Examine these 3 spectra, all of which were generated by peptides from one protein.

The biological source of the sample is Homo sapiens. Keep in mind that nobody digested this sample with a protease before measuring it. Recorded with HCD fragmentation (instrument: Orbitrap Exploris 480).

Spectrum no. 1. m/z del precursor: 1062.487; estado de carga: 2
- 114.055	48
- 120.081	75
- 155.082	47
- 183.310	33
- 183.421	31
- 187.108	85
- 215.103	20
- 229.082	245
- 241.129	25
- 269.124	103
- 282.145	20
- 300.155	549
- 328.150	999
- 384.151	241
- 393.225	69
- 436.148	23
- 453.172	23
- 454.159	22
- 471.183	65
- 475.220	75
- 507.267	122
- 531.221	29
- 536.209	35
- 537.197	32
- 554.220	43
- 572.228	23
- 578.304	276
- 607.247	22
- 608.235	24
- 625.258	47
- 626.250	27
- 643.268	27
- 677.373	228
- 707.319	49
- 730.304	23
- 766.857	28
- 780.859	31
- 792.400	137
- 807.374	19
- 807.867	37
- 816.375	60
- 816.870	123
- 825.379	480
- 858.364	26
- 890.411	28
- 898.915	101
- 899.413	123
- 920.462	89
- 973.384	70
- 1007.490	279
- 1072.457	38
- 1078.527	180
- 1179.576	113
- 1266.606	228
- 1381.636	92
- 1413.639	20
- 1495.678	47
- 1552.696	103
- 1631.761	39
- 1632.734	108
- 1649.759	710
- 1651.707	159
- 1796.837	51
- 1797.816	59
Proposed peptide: (ac)-ADVFPGNDSTASQDVANRFA
Estimated probability: 99%
Assigned peaks: 114.055 -> b(1) | 120.081 -> immonium F | 155.082 -> internal-PG | 187.108 -> internal-DV-CO | 215.103 -> internal-DV | 229.082 -> b(2) | 269.124 -> internal-PGN | 300.155 -> a(3) | 328.150 -> b(3) | 384.151 -> internal-PGND | 393.225 -> y(3) | 471.183 -> internal-PGNDS | 475.220 -> b(4) | 507.267 -> y(4) | 572.228 -> internal-PGNDST | 578.304 -> y(5) | 677.373 -> y(6) | 792.400 -> y(7) | 816.375 -> y(16)-H2O²⁺ | 816.870 -> y(16)-NH3²⁺ | 825.379 -> y(16)²⁺ | 858.364 -> b(8) | 898.915 -> y(17)²⁺ | 899.413 -> y(17)²⁺ M+1 | 920.462 -> y(8) | 1007.490 -> y(9) | 1078.527 -> y(10) | 1179.576 -> y(11) | 1266.606 -> y(12) | 1381.636 -> y(13) | 1495.678 -> y(14) | 1552.696 -> y(15) | 1632.734 -> y(16)-NH3 | 1649.759 -> y(16)

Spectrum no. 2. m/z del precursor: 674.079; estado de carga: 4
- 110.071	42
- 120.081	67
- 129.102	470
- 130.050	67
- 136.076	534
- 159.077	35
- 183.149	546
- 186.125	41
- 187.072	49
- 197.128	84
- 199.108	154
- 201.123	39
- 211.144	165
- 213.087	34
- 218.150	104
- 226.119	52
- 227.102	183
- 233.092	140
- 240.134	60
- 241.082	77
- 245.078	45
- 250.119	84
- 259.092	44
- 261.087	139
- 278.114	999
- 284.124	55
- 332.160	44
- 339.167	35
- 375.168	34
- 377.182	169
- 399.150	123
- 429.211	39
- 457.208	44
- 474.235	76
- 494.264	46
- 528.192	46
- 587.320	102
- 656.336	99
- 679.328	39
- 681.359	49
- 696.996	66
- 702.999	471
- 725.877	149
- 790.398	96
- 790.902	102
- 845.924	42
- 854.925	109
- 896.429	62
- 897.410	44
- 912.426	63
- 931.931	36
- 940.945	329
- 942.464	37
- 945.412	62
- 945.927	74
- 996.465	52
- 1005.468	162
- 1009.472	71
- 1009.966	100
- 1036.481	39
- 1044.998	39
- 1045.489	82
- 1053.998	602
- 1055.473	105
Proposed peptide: YNVPIPEGDEEGNMELRQKFEKA
Estimated probability: 99%
Assigned peaks: 120.081 -> immonium F | 136.076 -> immonium Y | 159.077 -> internal-EG-CO | 183.149 -> internal-PI-CO | 187.072 -> internal-EG | 197.128 -> internal-VP | 199.108 -> internal-PE-CO | 201.123 -> y(2)-NH3 | 211.144 -> internal-PI | 218.150 -> y(2) | 227.102 -> internal-PE | 241.082 -> internal-EE-H2O | 245.078 -> internal-DE | 250.119 -> a(2) | 259.092 -> internal-EE | 261.087 -> b(2)-NH3 | 278.114 -> b(2) | 284.124 -> internal-PEG | 377.182 -> b(3) | 399.150 -> internal-PEGD | 457.208 -> b(4)-NH3 | 474.235 -> b(4) | 494.264 -> y(4) | 528.192 -> internal-PEGDE | 587.320 -> b(5) | 702.999 -> y(18)³⁺ | 725.877 -> y(12)²⁺ | 790.398 -> y(13)²⁺ | 790.902 -> y(13)²⁺ M+1 | 845.924 -> y(14)-H2O²⁺ | 854.925 -> y(14)²⁺ | 912.426 -> y(15)²⁺ | 931.931 -> y(16)-H2O²⁺ | 940.945 -> y(16)²⁺ | 996.465 -> y(17)-H2O²⁺ | 1005.468 -> y(17)²⁺ | 1036.481 -> b(18)²⁺ | 1044.998 -> y(18)-H2O²⁺ | 1045.489 -> y(18)-NH3²⁺ | 1053.998 -> y(18)²⁺

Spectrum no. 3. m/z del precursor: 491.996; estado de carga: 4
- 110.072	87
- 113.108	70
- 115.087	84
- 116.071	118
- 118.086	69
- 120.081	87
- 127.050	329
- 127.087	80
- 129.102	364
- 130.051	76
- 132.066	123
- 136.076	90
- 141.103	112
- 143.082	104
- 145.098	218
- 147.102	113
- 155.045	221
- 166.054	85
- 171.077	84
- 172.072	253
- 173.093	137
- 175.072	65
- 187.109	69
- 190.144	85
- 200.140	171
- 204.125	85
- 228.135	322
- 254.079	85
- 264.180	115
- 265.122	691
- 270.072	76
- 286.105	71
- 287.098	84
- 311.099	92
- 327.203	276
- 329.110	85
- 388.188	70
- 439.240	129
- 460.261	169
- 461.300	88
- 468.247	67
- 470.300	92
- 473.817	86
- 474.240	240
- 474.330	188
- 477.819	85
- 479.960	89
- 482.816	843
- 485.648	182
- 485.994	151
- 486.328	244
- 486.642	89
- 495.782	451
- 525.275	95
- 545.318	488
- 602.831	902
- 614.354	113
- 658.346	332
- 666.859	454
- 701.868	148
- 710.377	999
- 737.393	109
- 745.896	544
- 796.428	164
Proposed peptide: GNDSTASQDVANRFARKGA
Estimated probability: 99%
Assigned peaks: 120.081 -> immonium F | 145.098 -> internal-TA-CO | 155.045 -> b(2)-NH3 | 172.072 -> b(2) | 173.093 -> internal-TA | 270.072 -> b(3)-NH3 | 287.098 -> b(3) | 460.261 -> y(8)²⁺ | 495.782 -> y(9)²⁺ | 545.318 -> y(10)²⁺ | 602.831 -> y(11)²⁺ | 658.346 -> y(12)-NH3²⁺ | 666.859 -> y(12)²⁺ | 701.868 -> y(13)-NH3²⁺ | 710.377 -> y(13)²⁺ | 745.896 -> y(14)²⁺ | 796.428 -> y(15)²⁺

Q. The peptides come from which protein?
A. Protein kinase C alpha type (PRKCA, P17252).

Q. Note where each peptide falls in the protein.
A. ADVFPGNDSTASQDVANRFA (2-21), GNDSTASQDVANRFARKGA (7-25), YNVPIPEGDEEGNMELRQKFEKA (286-308).

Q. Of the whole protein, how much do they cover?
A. A total of 47 of 672 residues (7%).